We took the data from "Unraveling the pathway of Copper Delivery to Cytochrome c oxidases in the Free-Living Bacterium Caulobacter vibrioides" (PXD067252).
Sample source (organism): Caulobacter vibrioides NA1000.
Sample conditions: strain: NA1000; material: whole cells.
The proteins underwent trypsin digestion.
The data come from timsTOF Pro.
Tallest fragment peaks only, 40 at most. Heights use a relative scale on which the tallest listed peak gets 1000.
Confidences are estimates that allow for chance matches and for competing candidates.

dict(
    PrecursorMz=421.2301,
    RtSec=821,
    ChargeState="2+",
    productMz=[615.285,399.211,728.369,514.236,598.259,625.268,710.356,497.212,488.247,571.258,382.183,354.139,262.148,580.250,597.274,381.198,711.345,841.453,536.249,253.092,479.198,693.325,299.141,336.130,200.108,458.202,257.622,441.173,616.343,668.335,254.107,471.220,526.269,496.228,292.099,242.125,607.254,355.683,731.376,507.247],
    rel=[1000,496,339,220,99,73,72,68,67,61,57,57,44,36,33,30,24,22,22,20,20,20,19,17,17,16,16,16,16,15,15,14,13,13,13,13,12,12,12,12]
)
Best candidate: LLTDHSR
Posterior probability: 0.99
Modifications: none; Formula: C35H60N12O12; Calculated monoisotopic mass: 840.4454 Da; Precursor mass error: +0.3 ppm; Intensity explained: 85%; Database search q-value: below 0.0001; From protein: 2'-deoxycytidine 5'-triphosphate deaminase (CCNA_02320, A0A0H3C8S3); Position in protein: 122-128; Order not shown by the fragments: S6-R7
Assignments:
y5: 615.285
y3: 399.211
y6: 728.369
y4: 514.236
y5-17: 598.259
y6-18: 710.356
y4-17: 497.212
y3-17: 382.183
int(TDH): 354.139
y2: 262.148
y5-18: 597.274
y3-18: 381.198
y6-17: 711.345
precursor: 841.453
int(DH): 253.092
y5-18^2: 299.141
int(TDH-18): 336.130
y4^2: 257.622
int(TDHS): 441.173
y4-18: 496.228
y6-18^2: 355.683